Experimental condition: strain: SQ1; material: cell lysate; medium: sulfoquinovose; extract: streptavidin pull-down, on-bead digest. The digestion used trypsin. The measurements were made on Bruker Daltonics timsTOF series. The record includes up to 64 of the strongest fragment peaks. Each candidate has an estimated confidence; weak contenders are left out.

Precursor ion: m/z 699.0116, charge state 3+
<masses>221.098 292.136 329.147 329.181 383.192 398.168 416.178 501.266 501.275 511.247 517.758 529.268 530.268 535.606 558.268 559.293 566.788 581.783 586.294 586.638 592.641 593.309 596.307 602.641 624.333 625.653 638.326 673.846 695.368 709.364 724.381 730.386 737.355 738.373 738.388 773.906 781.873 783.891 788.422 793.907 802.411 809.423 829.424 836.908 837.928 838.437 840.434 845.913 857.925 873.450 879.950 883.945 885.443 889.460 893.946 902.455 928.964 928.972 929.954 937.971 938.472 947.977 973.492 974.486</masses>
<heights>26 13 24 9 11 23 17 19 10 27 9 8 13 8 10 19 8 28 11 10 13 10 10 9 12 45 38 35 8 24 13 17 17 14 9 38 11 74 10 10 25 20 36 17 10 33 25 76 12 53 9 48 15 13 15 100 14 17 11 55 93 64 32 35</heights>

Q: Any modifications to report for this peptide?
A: None to report.

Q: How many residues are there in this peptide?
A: Its length is 20 residues.

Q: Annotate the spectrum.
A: [(902.455, "b17++"), (938.472, "b18++ isotope"), (845.913, "b16++"), (783.891, "y15++"), (947.977, "y18++"), (937.971, "b18++"), (883.945, "y17++"), (673.846, "b12++"), (973.492, "b19++"), (511.247, "b5-H2O"), (221.098, "y2"), (840.434, "y16++"), (329.147, "b3"), (398.168, "b4-H2O"), (501.266, "a5"), (928.972, "b18-H2O++"), (836.908, "b16-H2O++"), (416.178, "b4"), (893.946, "b17-NH3++"), (292.136, "y3"), (596.307, "b11-H2O++"), (329.181, "internal-QSL"), (529.268, "b5")]

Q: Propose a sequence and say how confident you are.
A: AEQSLPVFIHSHDTAGLAAM 0.99

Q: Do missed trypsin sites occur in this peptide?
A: Missed sites: 0.

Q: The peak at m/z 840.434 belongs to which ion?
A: m/z 840.434 represents y16++, namely the last 16 residues (LPVFIHSHDTAGLAAM), charge 2+.

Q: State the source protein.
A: Oxaloacetate decarboxylase subunit alpha (oadA, A0A2Z4RP85), residues 195 to 214; it is shared, with other genes numbering 10.

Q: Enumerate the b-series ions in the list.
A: b3, b4, b5, b12, b16, b17, b18 and b19.